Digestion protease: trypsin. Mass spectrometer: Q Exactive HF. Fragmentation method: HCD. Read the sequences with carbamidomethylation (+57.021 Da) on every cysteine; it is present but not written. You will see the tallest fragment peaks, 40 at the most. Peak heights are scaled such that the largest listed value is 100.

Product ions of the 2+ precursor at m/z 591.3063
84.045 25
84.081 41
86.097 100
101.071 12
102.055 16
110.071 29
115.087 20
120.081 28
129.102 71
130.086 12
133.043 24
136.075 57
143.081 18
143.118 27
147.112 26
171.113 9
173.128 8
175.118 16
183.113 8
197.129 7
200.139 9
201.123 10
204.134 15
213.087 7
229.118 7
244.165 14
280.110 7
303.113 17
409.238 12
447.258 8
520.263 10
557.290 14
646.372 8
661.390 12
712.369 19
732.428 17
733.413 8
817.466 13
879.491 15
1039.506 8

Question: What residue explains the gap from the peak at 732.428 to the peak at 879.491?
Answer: Taking the difference yields 147.063, in agreement with phenylalanine (F), residue mass 147.068.

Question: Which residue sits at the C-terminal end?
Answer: Lysine, K.

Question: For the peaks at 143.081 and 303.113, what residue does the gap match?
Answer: The step is 160.032; cysteine (C) with carbamidomethylation has residue mass 160.031 and matches it.

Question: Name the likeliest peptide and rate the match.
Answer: AACFATIKDGK
Reliability: firm, 99%
Competing matches: none in contention

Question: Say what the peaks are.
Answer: 147.112 [y1], 204.134 [y2], 447.258 [y4], 661.390 [y6], 732.428 [y7], 879.491 [y8], 1039.506 [y9], 520.263 [y9(2+)], 143.081 [b2], 303.113 [b3], 129.102 [y1-H2O], 130.086 [y1-NH3], 115.087 [a2], 84.081 [immonium K-NH3], 86.097 [immonium L/I], 120.081 [immonium F], 133.043 [immonium C(cam)]

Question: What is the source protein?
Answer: Isocitrate dehydrogenase [NAD] subunit alpha, mitochondrial (IDH3A, P50213), residues 329 to 339.

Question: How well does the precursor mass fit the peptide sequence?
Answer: theoretical_mz=591.3028; error=+5.9 ppm.

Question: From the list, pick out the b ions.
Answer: b2 and b3.